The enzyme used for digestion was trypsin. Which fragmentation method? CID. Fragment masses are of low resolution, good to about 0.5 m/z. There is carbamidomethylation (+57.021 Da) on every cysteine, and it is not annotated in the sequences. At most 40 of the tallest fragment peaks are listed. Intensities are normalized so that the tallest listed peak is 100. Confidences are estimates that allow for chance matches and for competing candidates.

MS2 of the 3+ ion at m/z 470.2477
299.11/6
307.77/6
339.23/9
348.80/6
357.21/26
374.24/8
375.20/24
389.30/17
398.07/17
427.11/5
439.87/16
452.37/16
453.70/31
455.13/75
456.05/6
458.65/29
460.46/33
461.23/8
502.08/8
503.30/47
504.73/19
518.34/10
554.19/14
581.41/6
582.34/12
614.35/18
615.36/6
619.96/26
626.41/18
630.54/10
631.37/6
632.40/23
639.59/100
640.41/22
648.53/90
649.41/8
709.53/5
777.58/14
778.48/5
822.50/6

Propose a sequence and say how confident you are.
* IGKISDYEEKNL: 99%

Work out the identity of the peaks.
  307.77 b6^2
  357.21 y3-NH3
  374.24 y3
  389.30 b7^2 or y6-H2O^2
  398.07 y6^2
  453.70 b8^2
  503.30 y4
  518.34 b9^2
  582.34 b10^2
  614.35 b6
  619.96 y10^2
  630.54 b11-H2O^2
  632.40 y5
  639.59 b11^2
  648.53 y11^2
  777.58 b7
  778.48 b7 M+1

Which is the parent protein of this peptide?
Putative sugar phosphate isomerase YwlF (ywlF, P39156), residues 138 to 149.